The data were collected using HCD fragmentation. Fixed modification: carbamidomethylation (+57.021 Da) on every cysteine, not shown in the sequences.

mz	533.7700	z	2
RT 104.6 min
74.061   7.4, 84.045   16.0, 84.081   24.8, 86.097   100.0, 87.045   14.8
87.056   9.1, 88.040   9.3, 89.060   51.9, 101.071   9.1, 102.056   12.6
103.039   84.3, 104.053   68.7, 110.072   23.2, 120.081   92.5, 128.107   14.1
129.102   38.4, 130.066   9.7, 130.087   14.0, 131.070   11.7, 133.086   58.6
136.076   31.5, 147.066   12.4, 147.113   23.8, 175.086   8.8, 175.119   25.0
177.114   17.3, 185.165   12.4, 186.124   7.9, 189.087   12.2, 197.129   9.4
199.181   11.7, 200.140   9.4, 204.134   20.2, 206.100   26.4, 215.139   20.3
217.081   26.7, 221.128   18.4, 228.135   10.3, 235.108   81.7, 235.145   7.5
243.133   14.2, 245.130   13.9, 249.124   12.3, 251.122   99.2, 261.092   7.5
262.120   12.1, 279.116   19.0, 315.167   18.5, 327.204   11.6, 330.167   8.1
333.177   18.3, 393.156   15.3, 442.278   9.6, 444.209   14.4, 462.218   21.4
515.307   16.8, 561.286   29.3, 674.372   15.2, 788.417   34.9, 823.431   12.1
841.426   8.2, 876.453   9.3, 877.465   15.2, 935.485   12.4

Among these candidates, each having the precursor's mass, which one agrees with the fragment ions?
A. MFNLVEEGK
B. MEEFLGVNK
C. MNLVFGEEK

A

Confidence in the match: 99%
Annotated peaks:
L/I immonium	86.097
a(2)	251.122
F immonium	120.081
M immonium	104.053
y(1)-H2O	129.102
y(7)	788.417
y(5)	561.286
K-NH3 immonium	84.081
y(1)	147.113
y(4)	462.218
y(2)	204.134
b(2)	279.116
y(3)-H2O	315.167
y(3)	333.177
E-H2O immonium	84.045
b(3)	393.156
y(6)	674.372
y(4)-H2O	444.209
y(1)-NH3	130.087
E immonium	102.056
y(8)	935.485
int. FN	262.120
int. NLV	327.204
int. NL	228.135
int. NL-CO	200.140
N immonium	87.056
y(2)-H2O	186.124